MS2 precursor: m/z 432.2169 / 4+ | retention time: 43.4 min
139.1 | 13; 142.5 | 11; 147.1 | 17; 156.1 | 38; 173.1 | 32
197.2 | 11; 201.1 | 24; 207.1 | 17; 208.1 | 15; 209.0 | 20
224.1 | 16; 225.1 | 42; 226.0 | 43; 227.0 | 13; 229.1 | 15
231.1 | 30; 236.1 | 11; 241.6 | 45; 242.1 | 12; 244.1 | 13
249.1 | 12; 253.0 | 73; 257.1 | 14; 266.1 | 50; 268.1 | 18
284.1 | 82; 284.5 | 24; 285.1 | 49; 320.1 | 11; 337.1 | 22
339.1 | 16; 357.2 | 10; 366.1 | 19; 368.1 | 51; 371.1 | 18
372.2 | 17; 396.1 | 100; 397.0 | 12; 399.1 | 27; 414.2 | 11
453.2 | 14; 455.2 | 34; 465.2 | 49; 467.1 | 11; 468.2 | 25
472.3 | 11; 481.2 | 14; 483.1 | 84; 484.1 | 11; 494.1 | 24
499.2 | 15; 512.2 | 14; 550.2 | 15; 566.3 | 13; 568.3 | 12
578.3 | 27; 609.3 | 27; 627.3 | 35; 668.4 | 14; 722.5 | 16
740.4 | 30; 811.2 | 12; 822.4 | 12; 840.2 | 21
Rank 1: EFHSLEDKLDLDHK
Estimated confidence: very strong, 99%
Modified residues: none
Formula: C76H116N20O26
Calculated mass: 1724.8370 Da
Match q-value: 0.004
Measured neutral mass: 1724.838 Da
Specificity: one end was not made by the enzyme
Peak identities:
139.1 | 13 <?>; 142.5 | 11 <y_2^2+>; 147.1 | 17 <y_1>; 156.1 | 38 <?>; 173.1 | 32 <?>
197.2 | 11 <?>; 201.1 | 24 <?>; 207.1 | 17 <?>; 208.1 | 15 <?>; 209.0 | 20 <?>
224.1 | 16 <?>; 225.1 | 42 <?>; 226.0 | 43 <?>; 227.0 | 13 <?>; 229.1 | 15 <?>
231.1 | 30 <?>; 236.1 | 11 <?>; 241.6 | 45 <?>; 242.1 | 12 <?>; 244.1 | 13 <?>
249.1 | 12 <a_2>; 253.0 | 73 <?>; 257.1 | 14 <?>; 266.1 | 50 <y_2-H2O>; 268.1 | 18 <?>
284.1 | 82 <y_2>; 284.5 | 24 <?>; 285.1 | 49 <?>; 320.1 | 11 <?>; 337.1 | 22 <?>
339.1 | 16 <?>; 357.2 | 10 <?>; 366.1 | 19 <?>; 368.1 | 51 <?>; 371.1 | 18 <?>
372.2 | 17 <?>; 396.1 | 100 <b_3-H2O>; 397.0 | 12 <b_3-H2O isotope>; 399.1 | 27 <y_3>; 414.2 | 11 <b_3>
453.2 | 14 <?>; 455.2 | 34 <?>; 465.2 | 49 <?>; 467.1 | 11 <?>; 468.2 | 25 <?>
472.3 | 11 <?>; 481.2 | 14 <?>; 483.1 | 84 <?>; 484.1 | 11 <?>; 494.1 | 24 <?>
499.2 | 15 <?>; 512.2 | 14 <y_4>; 550.2 | 15 <b_9^2+>; 566.3 | 13 <?>; 568.3 | 12 <?>
578.3 | 27 <?>; 609.3 | 27 <y_5-H2O>; 627.3 | 35 <y_5>; 668.4 | 14 <?>; 722.5 | 16 <?>
740.4 | 30 <y_6>; 811.2 | 12 <?>; 822.4 | 12 <?>; 840.2 | 21 <?>

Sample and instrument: Digest: trypsin. For these spectra the fragmentation method was HCD. Fragment m/z values are accurate only to about 0.5.